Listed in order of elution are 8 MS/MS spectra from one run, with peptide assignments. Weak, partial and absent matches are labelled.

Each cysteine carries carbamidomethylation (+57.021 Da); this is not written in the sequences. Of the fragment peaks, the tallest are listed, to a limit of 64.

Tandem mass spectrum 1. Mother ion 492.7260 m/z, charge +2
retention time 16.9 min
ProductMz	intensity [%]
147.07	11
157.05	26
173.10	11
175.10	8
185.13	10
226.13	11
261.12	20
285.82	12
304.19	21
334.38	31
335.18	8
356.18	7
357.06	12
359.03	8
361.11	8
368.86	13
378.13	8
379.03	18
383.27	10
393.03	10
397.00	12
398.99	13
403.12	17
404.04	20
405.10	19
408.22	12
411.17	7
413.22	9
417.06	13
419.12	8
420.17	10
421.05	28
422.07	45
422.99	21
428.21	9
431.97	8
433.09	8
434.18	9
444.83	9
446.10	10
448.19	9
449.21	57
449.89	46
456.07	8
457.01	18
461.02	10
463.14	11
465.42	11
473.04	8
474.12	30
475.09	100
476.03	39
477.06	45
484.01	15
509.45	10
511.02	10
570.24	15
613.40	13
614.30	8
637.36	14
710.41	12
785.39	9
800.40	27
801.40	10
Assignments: y1 +K 147.07 | y2 +N 261.12 | y3 +F 408.22 | y4 +T 509.45 | y5 +Q 637.36 | y6 +M[+31.9898] 800.40 | y7++ +P 449.21 | b2 +SP 185.13 | a2 157.05 | prec-H2O++ 484.01 | y6 iso1 801.40
Peptide call: SPM[+31.9898]QTFNK
Confidence: 0.90
Intensity explained: 20%
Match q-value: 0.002

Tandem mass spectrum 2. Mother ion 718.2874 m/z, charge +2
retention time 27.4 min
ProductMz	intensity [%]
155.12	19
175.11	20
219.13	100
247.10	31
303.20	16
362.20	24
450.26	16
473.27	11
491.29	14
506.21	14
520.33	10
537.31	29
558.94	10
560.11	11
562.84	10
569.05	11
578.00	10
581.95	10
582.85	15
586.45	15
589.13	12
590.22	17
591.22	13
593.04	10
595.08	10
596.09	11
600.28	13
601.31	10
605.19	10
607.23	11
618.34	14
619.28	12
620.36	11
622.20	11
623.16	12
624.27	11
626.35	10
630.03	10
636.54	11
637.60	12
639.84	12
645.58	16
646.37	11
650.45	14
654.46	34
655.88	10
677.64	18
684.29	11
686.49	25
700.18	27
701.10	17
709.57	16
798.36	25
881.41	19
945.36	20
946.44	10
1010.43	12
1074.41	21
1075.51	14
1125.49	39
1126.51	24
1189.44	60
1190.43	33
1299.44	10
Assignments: nothing assigned
Peptide call: not identified

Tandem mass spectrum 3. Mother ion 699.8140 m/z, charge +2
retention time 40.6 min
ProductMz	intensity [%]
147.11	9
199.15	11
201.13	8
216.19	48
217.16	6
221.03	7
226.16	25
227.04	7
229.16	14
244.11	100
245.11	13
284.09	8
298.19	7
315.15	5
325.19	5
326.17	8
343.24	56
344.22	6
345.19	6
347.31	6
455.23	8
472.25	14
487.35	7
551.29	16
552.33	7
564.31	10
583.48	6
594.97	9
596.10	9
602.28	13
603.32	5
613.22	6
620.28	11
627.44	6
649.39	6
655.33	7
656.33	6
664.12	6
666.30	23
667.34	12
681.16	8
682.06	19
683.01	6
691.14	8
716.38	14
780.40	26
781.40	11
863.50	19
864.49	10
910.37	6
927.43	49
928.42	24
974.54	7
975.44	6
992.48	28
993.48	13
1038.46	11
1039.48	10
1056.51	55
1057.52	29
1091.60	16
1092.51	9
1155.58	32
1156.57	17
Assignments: y1 +K 147.11 | y3 +TV 347.31 | y5 +GM[+15.9949] 551.29 | y6 +N[+0.9840] 666.30 | y7 +N 780.40 | y8 +F 927.43 | y9 +E 1056.51 | y10 +V 1155.58 | b2 +NE 244.11 | b3 +V 343.24 | b4 +E 472.25 | y2-NH3 229.16 | y6-NH3 649.39 | y8-NH3 910.37 | y9-H2O 1038.46 | b2-H2O 226.16 | b3-H2O 325.19 | b3-NH3 326.17 | b4-NH3 455.23 | b5-NH3 602.28 | b6-NH3 716.38 | a2 216.19 | a3 315.15 | y5 iso1 552.33 | b5-NH3 iso1 603.32 | y6 iso1 667.34 | y7 iso1 781.40 | y8 iso1 928.42 | y9 iso1 1057.52 | y10 iso1 1156.57
Peptide call: NEVEFNN[+0.9840]GM[+15.9949]TVK
Confidence: 0.95
Intensity explained: 67%
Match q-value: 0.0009

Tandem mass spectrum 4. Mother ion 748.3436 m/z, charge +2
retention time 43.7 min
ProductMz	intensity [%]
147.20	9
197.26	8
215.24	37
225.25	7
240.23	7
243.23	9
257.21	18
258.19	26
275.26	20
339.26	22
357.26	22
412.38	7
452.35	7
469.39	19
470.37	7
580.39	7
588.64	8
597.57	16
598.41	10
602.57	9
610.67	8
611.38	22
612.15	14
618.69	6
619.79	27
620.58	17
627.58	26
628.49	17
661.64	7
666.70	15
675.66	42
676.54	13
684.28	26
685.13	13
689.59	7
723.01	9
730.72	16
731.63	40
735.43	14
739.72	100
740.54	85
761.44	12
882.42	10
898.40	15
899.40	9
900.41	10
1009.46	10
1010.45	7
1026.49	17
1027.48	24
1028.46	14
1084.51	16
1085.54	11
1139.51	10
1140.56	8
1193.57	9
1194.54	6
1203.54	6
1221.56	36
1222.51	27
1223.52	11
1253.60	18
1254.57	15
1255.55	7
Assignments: y1 +K 147.20 | y2 +Q 275.26 | y3 +H 412.38 | y4 +G 469.39 | y6 +YE 761.44 | y8 +QD[+21.9819] 1026.49 | y9 +L 1139.51 | y10 +N 1253.60 | y10++ 627.58 | b2 +EI 243.23 | b3 +N 357.26 | b6 +LQD[+21.9819] 735.43 | b8 +YE 1027.48 | b9 +G 1084.51 | b10 +H 1221.56 | b10++ 611.38 | b11++ +Q 675.66 | y2-H2O 257.21 | y2-NH3 258.19 | b2-H2O 225.25 | b3-H2O 339.26 | b10-H2O 1203.54 | a2 215.24 | a10 1193.57 | b5 or y5 598.41 | y7 or b7 898.40 | b8-H2O or y8-NH3 1009.46 | prec-H2O++ 739.72 | b8 iso1 1028.46 | b9 iso1 1085.54 | y9 iso1 1140.56 | b10 iso1 1222.51 | y10 iso1 1254.57
Peptide call: EINLQDYEGHQK and a sodium ion in place of a proton (+21.982 Da), position not fixed by the fragments
Confidence: 0.90

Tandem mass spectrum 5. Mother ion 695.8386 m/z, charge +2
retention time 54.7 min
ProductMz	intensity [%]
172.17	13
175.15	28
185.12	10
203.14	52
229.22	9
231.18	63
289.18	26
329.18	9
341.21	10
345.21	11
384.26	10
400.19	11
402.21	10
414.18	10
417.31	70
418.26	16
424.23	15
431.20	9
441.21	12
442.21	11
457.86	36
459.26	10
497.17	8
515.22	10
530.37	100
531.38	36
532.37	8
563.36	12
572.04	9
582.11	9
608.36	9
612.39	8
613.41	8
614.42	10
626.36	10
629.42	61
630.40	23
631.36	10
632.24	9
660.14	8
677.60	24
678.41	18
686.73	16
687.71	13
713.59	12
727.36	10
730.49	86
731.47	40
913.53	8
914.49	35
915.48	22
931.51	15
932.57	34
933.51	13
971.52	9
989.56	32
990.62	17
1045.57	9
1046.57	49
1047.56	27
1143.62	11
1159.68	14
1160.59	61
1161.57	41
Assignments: y1 +R 175.15 | y2 +N 289.18 | y3 +Q 417.31 | y4 +I 530.37 | y5 +V 629.42 | y6 +T 730.49 | y7 +W[+15.9949] 932.57 | y8 +G 989.56 | y9 +G 1046.57 | y10 +N 1160.59 | b2 +TE 231.18 | b3 +N 345.21 | b4 +G 402.21 | b5 +G 459.26 | y5-NH3 612.39 | y8-H2O 971.52 | y10-NH3 1143.62 | b4-H2O 384.26 | b5-H2O 441.21 | a2 203.14 | a5 431.20 | prec-H2O++ 686.73 | y3 iso1 418.26 | y4 iso1 531.38 | y5 iso1 630.40 | y6 iso1 731.47 | y7 iso1 933.51 | y8 iso1 990.62 | y9 iso1 1047.56 | y10 iso1 1161.57
Peptide call: TENGGW[+15.9949]TVIQNR
Confidence: 0.90
Intensity explained: 69%
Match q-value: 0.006

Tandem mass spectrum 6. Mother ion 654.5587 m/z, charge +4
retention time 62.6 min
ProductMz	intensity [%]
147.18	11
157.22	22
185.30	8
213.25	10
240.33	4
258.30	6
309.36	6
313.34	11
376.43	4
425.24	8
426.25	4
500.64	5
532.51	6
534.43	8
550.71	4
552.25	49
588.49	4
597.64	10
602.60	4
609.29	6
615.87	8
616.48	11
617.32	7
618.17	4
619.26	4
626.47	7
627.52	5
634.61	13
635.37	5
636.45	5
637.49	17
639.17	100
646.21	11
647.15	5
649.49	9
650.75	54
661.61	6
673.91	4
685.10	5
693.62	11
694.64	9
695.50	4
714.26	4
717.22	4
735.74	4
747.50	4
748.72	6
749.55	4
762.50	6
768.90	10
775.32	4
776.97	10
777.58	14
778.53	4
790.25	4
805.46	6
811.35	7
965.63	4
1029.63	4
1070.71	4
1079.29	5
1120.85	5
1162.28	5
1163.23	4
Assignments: y1 +K 147.18 | y3 +TQ 376.43 | y5 +SA 534.43 | y6 +D 649.49 | y7 +I 762.50 | y10++ +PGM[+15.9949] 532.51 | y13++ +PPK 693.62 | b2 +AI 185.30 | b3 +Q 313.34 | b13++ 776.97 | b20++ 1120.85 | y2-NH3 258.30 | a2 157.22
Peptide call: AIQVYYNPDQPPKPGM[+15.9949]IDSATQK with a calcium ion in place of two protons (+37.947 Da) (unlocalised)
Confidence: 0.45
Other contenders: AIQVYYNPDQPPKP[+15.9949]GMIDSATQK with a calcium ion in place of two protons (+37.947 Da); the site is not settled (0.25); AIQVYYNP[+15.9949]DQPPKPGMIDSATQK plus a calcium ion in place of two protons (+37.947 Da), site not determined (0.10); AIQVYYNPDQP[+15.9949]PKPGMIDSATQK + a calcium ion in place of two protons (+37.947 Da) (site open) (0.05)
These differ only in where the modification sits.

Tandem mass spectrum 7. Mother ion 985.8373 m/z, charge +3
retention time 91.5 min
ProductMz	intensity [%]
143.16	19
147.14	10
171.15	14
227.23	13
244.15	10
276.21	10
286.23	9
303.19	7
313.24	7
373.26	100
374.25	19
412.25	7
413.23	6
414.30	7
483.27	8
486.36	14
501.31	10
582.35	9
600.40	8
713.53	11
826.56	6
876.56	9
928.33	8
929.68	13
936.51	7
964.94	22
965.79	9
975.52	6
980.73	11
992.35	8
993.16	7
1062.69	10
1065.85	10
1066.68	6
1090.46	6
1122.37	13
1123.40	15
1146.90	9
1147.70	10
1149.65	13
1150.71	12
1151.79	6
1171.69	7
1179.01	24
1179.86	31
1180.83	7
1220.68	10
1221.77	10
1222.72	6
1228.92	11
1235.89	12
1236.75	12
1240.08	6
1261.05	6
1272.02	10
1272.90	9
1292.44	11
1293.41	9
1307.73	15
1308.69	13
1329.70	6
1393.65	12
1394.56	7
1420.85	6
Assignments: y1 +K 147.14 | y2 +E 276.21 | y3 +P 373.26 | y4 +L 486.36 | y6 +NL 713.53 | y7 +Y 876.56 | y8 +V 975.52 | y9 +S 1062.69 | y10 +S 1149.65 | y11 +A 1220.68 | y12 +S 1307.73 | y13 +L 1420.85 | y17++ 928.33 | y18++ +K 992.35 | y19++ +M[+15.9949] 1065.85 | y23++ 1272.02 | y25++ +DQ 1393.65 | b2 +AV 171.15 | b3 +D 286.23 | b4 +Q 414.30 | b5 +S 501.31 | b6 +V 600.40 | b8 +LL 826.56 | b23++ 1235.89 | b24++ +L 1292.44 | b5-H2O 483.27 | a2 143.16 | b6-H2O or y5-NH3 582.35 | y20++ or b21++ 1122.37 | b22++ or y21++ 1179.01 | y3 iso1 374.25 | y10 iso1 1150.71 | y12 iso1 1308.69
Peptide call: AVDQSVLLM[+15.9949]KPDAELSASSVYNLLPEK plus a sodium ion in place of a proton (+21.982 Da), site not determined
Confidence: 0.90

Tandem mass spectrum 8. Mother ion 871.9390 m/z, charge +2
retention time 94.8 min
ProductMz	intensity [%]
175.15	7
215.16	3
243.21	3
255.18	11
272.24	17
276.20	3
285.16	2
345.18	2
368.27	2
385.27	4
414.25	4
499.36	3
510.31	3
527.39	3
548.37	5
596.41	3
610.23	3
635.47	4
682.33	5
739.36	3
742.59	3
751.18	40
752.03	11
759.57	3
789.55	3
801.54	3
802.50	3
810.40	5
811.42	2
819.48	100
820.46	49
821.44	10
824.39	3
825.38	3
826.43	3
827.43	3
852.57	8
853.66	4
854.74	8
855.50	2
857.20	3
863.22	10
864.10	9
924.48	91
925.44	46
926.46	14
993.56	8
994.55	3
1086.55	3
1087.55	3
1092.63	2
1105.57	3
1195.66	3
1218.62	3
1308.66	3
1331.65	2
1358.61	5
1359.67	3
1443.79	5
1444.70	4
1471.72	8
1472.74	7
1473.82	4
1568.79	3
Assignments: y1 +R 175.15 | y3 +LP 385.27 | y4 +Y 548.37 | y5 +S 635.47 | y7 +PS 819.48 | y13++ 751.18 | b2 +IE 243.21 | b4 +GN 414.25 | b5 +L 527.39 | b8 +IFD[+21.9819] 924.48 | b11 +PSS 1195.66 | b12 +Y 1358.61 | b13 +L 1471.72 | b14 +P 1568.79 | y2-NH3 255.18 | y3-NH3 368.27 | y7-H2O 801.54 | y7-NH3 802.50 | y9-NH3 1086.55 | b5-NH3 510.31 | a2 215.16 | a5 499.36 | a7 759.57 | a9 993.56 | y2 or a3 272.24 | prec-H2O++ 863.22 | y7 iso1 820.46 | b8 iso1 925.44 | b12 iso1 1359.67 | b13 iso1 1472.74
Peptide call: IEGNLIFDPSSYLPR, carrying a sodium ion in place of a proton (+21.982 Da) at an undetermined site
Confidence: 0.90

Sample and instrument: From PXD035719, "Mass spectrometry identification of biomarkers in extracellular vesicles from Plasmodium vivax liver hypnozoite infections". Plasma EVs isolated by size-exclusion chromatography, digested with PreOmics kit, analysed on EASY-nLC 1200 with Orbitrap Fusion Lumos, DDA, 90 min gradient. Conditions of this sample: material: plasma extracellular vesicles. The enzyme used for digestion was trypsin. Precursors were fragmented using HCD; instrument: Orbitrap Fusion Lumos. MS2 resolution: low (0.5 m/z tolerance).